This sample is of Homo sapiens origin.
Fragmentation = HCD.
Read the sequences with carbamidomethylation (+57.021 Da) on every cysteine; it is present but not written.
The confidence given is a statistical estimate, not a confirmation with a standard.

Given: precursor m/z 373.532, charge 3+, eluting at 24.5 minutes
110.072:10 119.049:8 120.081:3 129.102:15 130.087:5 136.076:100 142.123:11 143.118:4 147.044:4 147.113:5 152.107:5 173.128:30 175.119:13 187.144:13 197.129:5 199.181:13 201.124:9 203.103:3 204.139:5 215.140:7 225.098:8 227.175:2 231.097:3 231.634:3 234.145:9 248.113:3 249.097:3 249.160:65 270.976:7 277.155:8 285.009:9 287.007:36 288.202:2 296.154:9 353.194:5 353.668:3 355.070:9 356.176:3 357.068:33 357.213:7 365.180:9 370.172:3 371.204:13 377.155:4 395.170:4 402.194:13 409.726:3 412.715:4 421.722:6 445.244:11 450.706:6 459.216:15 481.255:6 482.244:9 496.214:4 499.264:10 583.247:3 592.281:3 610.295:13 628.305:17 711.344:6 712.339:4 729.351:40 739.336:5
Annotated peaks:
y1	147.113
y2	234.145
y3	371.204
y4	499.264
y5	628.305
y6	729.351
y6++	365.180
y7++	421.722
b2	277.155
y1-H2O	129.102
y1-NH3	130.087
y3-H2O	353.194
y4-H2O	481.255
y5-H2O	610.295
y6-H2O	711.344
y6-H2O++	356.176
y7-H2O++	412.715
a2	249.160
int. LT-CO	187.144
int. LT-H2O	197.129
int. IL-CO	199.181
int. TE-CO	203.103
int. LT	215.140
int. HS	225.098
int. IL	227.175
int. TE	231.097
int. EQH-H2O	377.155
int. EQH	395.170
int. TEQH	496.214
immonium H	110.072
immonium Y	136.076
Likeliest peptide: YILTEQHSK
ID confidence: 99%
Other candidates: none in contention
PTMs: none; Molecular formula: C50H79N13O16; Calculated monoisotopic mass: 1117.5768 Da; Explained intensity: 59%; Bonds covered: 7 of 8; Observed mass: 1117.574 Da